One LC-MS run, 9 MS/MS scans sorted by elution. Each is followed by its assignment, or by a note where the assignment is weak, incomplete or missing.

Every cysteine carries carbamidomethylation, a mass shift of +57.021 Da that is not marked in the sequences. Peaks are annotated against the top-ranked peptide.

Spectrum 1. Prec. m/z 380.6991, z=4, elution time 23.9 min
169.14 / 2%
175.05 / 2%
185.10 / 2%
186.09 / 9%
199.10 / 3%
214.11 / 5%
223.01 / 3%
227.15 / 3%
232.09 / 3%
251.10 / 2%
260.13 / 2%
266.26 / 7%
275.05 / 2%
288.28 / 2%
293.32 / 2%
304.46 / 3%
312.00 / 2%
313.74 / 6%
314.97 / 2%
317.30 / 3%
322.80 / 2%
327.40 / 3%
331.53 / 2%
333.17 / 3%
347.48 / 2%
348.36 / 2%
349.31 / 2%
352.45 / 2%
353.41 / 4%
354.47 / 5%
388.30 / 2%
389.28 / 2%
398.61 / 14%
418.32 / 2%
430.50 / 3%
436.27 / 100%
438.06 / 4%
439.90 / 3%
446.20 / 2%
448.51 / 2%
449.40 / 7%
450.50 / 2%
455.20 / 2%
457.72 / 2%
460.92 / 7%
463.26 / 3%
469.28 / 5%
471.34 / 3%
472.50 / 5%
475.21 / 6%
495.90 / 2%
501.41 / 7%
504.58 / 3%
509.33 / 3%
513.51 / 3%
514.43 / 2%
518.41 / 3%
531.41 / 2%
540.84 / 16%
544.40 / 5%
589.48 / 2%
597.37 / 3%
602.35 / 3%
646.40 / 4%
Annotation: none
Proposed sequence: unassigned

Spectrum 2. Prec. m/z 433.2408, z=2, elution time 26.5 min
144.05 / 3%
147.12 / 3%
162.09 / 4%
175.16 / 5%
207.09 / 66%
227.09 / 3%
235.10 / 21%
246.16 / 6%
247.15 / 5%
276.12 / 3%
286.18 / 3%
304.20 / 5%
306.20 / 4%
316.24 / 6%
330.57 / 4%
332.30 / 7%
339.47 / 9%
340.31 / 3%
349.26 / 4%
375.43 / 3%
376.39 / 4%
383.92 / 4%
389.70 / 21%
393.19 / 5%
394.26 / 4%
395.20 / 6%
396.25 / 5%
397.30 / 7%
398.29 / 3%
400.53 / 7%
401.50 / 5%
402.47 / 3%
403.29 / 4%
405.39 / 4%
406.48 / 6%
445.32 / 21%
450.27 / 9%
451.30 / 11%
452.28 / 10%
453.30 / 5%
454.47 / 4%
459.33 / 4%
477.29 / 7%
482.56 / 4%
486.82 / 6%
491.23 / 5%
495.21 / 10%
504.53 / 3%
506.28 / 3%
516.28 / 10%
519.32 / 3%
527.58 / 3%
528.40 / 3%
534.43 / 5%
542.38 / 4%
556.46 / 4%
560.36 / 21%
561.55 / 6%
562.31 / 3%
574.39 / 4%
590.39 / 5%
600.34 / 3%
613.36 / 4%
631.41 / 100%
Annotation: y(1) +K 147.12, y(3) +GK 332.30, y(4) +I 445.32, y(5) +D 560.36, y(6) +A 631.41, y(7)^2+ +F 389.70, b(2) +SF 235.10, b(3) +A 306.20, y(5)-18 542.38, y(6)-18 613.36, b(5)-18 516.28, a(2) 207.09, y(5) iso1 561.55
Proposed sequence: SFADIGKK
Certainty: 0.90
Alternatives: none close

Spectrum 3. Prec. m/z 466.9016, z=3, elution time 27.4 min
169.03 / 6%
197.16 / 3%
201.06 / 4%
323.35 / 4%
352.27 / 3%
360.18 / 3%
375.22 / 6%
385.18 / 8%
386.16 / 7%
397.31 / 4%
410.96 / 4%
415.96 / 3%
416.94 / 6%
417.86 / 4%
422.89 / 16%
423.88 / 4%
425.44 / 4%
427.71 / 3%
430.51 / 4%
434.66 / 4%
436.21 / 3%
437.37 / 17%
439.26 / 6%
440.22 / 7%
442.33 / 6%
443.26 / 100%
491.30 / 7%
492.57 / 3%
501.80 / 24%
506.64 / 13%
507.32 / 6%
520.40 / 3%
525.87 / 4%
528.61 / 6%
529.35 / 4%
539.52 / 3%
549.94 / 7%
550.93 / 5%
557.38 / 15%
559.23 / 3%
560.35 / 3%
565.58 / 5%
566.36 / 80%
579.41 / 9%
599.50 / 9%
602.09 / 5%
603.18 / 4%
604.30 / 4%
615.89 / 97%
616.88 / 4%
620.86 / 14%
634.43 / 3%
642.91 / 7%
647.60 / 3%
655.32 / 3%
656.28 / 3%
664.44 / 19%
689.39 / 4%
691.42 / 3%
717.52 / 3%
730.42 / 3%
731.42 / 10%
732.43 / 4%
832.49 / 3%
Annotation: y(3) +GQR 360.18, y(7)^2+ 437.37, y(8)^2+ +E 501.80, y(9)^2+ +E 566.36, y(10)^2+ +V 615.89, y(11)^2+ +P 664.44, y(11)^3+ 443.26, b(2) +AP 169.03, b(4) +VE 397.31, y(9)-18^2+ 557.38
Proposed sequence: APVEELDREGQR
Certainty: 0.95
Alternatives: none close

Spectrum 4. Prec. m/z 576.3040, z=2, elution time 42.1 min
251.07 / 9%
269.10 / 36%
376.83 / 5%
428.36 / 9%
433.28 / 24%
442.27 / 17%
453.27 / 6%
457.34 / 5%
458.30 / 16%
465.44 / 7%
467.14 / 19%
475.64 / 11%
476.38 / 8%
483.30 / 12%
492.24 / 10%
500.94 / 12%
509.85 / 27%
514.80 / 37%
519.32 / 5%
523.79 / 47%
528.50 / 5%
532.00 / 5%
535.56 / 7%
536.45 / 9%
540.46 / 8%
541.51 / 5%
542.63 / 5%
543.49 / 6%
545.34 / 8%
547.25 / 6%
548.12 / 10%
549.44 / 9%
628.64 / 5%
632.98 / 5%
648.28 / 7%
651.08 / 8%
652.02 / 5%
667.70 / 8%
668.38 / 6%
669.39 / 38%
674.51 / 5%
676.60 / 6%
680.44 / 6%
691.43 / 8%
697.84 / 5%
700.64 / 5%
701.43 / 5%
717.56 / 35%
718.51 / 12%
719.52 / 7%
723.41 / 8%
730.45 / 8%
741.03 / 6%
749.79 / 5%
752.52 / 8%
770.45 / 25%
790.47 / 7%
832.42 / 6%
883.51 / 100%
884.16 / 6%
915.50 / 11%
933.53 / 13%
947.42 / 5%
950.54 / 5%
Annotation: none
Proposed sequence: unassigned

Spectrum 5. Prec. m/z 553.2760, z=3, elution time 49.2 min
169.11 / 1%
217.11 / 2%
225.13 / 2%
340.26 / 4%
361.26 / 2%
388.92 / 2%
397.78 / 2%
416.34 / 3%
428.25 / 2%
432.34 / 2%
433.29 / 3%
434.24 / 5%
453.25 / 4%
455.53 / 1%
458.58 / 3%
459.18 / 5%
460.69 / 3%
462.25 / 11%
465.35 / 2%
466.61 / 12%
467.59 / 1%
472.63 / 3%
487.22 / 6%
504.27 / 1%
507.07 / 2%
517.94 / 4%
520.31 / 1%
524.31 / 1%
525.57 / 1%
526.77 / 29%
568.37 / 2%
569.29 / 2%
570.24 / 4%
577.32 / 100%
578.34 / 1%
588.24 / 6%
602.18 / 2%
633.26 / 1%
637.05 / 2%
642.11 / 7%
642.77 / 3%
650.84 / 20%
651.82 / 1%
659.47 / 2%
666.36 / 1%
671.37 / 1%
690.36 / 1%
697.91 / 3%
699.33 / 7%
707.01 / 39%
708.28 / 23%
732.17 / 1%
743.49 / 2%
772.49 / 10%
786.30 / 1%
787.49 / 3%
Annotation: y(3) +QIR 416.34, y(7)^2+ 462.25, y(8)^2+ +E 526.77, y(9)^2+ +T 577.32, y(10)^2+ +F 650.84, y(11)^2+ +D 708.28, y(11)-18^3+ 466.61, b(4)-18 487.22, b(5)-18 588.24
Proposed sequence: ELDFTEEQIHQIR
Certainty: 0.98
Alternatives: none close

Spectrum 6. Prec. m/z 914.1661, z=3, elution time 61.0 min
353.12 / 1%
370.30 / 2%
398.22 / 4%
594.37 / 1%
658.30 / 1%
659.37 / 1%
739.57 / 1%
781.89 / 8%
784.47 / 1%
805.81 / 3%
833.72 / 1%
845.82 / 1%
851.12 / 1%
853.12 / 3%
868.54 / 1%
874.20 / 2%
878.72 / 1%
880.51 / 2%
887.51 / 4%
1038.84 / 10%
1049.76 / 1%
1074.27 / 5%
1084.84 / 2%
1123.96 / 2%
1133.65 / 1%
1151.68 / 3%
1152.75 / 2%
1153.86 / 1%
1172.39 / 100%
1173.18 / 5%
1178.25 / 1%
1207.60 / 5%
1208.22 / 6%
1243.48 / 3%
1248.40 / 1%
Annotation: y(21)^2+ 1038.84, y(22)^2+ +A 1074.27, y(24)^2+ +PV 1172.39, y(24)^3+ 781.89, y(25)^2+ +A 1207.60, y(25)^3+ 805.81, y(26)^2+ +A 1243.48, y(27)^3+ +A 853.12, b(5) 398.22
Proposed sequence: LAAAAPVAPTAIVTAHADAIPTVEATAAR
Certainty: 0.90
Alternatives: none close

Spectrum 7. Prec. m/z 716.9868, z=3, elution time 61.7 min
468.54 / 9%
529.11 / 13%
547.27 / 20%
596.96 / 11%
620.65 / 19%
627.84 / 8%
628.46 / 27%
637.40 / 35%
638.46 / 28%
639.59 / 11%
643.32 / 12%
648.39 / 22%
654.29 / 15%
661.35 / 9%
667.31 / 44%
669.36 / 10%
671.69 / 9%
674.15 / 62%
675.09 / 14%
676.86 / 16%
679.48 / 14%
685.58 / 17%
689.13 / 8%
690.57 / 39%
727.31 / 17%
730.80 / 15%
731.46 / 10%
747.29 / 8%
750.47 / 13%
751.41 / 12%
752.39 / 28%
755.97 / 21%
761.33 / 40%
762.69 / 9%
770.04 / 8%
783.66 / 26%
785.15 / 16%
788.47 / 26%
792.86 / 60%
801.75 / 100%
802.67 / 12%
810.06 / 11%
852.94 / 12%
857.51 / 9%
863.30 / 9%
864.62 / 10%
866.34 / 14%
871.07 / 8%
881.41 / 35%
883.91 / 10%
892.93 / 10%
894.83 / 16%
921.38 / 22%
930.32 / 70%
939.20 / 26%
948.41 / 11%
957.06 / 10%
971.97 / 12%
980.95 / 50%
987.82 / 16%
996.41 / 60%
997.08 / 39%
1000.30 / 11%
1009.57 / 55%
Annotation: y(7) 628.46, y(16)^2+ 801.75, b(5) 547.27, b(12)^2+ 667.31, b(14)^2+ +GM 761.33, b(15)^2+ +P 810.06, b(16)^2+ +L 866.34, b(17)^2+ +G 894.83, b(18)^2+ +A 930.32, b(19)^2+ +T 980.95, b(20)^2+ +G 1009.57
Proposed sequence: SMQSIPCMSHSSGMPLGATGL
Certainty: 0.90
Alternatives: none close

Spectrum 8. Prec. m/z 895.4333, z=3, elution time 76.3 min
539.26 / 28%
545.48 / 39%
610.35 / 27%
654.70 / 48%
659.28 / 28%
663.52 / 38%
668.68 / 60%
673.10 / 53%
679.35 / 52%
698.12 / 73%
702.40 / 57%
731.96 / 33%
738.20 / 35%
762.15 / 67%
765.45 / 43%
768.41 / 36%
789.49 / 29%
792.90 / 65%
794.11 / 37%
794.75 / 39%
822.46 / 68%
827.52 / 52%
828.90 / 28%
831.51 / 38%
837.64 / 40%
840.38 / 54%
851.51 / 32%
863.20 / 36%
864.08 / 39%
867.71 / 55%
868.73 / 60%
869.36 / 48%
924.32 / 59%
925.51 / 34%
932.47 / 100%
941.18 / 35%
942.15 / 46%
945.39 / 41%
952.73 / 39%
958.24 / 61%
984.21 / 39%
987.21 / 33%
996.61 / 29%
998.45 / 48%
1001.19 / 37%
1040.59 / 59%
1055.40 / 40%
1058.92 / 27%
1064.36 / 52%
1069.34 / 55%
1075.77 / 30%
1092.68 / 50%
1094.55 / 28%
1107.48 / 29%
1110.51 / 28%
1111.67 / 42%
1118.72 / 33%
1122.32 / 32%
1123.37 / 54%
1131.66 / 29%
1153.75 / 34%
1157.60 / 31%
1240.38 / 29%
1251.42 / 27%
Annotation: none
Proposed sequence: no reliable match

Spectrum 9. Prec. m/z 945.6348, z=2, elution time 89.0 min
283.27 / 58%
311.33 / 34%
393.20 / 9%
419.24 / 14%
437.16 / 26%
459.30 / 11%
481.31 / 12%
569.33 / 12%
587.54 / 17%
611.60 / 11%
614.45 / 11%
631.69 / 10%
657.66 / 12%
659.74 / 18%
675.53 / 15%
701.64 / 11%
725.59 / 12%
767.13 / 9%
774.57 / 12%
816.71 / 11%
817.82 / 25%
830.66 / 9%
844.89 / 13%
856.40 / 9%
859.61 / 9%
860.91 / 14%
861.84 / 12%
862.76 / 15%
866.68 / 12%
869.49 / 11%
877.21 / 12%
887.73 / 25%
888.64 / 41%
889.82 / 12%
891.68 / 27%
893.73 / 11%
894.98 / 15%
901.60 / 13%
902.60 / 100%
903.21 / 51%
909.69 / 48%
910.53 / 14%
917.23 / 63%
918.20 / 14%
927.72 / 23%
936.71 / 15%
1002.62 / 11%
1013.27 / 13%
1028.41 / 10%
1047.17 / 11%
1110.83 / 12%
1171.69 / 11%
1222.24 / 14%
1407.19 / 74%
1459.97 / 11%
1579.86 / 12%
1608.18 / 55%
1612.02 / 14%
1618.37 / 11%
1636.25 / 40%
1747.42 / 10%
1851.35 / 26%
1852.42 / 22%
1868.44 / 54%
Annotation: none
Proposed sequence: no reliable match

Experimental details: The study's record names Mus musculus and Rattus norvegicus. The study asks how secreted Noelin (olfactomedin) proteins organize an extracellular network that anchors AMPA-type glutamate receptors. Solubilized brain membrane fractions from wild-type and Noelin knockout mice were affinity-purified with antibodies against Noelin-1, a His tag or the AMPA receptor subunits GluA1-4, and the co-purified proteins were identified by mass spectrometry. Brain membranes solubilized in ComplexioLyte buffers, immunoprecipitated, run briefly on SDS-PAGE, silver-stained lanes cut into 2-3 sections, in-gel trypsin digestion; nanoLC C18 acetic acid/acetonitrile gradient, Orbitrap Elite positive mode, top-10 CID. Sample conditions: method: Orbitrap Elite, nanoLC-MS/MS, CID top-10, positive; genotype: wild type; treatment: affinity purification with anti-GluA1-4 antibody mix. enzyme=trypsin. MS2 fragmentation method: CID. Fragment masses are of low resolution, good to about 0.5 m/z.